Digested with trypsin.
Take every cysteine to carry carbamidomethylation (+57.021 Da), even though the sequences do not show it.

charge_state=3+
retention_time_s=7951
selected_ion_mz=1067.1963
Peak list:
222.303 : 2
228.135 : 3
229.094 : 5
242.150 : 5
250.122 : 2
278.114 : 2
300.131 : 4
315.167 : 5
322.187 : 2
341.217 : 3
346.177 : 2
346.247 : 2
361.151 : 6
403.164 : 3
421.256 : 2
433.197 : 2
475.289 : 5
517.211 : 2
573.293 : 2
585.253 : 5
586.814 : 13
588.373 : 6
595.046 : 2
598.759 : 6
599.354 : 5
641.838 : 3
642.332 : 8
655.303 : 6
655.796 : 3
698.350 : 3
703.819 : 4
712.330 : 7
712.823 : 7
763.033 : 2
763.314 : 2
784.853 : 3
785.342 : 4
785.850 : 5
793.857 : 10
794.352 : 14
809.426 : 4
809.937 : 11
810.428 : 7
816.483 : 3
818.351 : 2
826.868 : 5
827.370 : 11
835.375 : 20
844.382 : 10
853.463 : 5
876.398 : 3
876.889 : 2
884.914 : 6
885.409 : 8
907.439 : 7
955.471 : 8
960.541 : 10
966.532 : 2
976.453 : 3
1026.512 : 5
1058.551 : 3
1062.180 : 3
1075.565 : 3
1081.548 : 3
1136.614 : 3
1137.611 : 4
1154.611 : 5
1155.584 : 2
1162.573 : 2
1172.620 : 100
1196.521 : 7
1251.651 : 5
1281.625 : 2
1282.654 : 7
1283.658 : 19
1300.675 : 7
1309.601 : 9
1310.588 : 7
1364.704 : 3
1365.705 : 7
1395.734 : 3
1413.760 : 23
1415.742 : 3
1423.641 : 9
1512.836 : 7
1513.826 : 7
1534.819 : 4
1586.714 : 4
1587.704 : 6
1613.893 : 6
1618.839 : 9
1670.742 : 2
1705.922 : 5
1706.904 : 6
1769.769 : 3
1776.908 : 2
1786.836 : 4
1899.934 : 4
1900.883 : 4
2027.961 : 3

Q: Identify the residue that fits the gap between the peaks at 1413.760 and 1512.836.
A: The gap comes to 99.076. The residue that fits is valine (V), residue mass 99.068.

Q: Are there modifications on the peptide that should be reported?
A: No.

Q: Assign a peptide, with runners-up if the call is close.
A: NNAGTGHAALCELNYTVLQPDGSIDIEKAK (99%)

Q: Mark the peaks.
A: 228.135 -> LN internal, 229.094 -> b2, 242.150 -> LQ internal, 250.122 -> NY-CO internal, 278.114 -> NY internal, 300.131 -> b3, 341.217 -> VLQ internal, 346.247 -> y3, 403.164 -> LCE internal, 475.289 -> y4, 517.211 -> CELN internal, 585.253 -> PDGSID internal, 586.814 -> y11(2+), 588.373 -> y5, 598.759 -> b12(2+), 641.838 -> y12-H2O(2+), 642.332 -> y12-NH3(2+), 655.303 -> b13(2+), 703.819 -> b14-NH3(2+), 712.330 -> b14(2+), 784.853 -> b15-H2O(2+), 785.342 -> b15-NH3(2+), 785.850 -> b15-NH3(2+)+i, 793.857 -> b15(2+), 794.352 -> b9, 816.483 -> y7, 835.375 -> b16-H2O(2+), 844.382 -> b16(2+), 884.914 -> b17-H2O(2+), 885.409 -> b17-NH3(2+), 907.439 -> b10, 960.541 -> y9, 1058.551 -> y10-NH3, 1075.565 -> y10, 1154.611 -> y11-H2O, 1155.584 -> y11-NH3, 1172.620 -> y11, 1196.521 -> b12, 1282.654 -> y12-H2O, 1283.658 -> y12-NH3, 1300.675 -> y12, 1309.601 -> b13, 1395.734 -> y13-H2O, 1413.760 -> y13, 1423.641 -> b14, 1512.836 -> y14, 1513.826 -> y14+i, 1586.714 -> b15, 1587.704 -> b15+i, 1613.893 -> y15, 1670.742 -> b16-NH3, 1786.836 -> b17, 1899.934 -> b18, 2027.961 -> b19

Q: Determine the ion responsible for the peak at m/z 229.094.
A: m/z 229.094 represents b2, namely the first 2 residues (NN), charge 1+.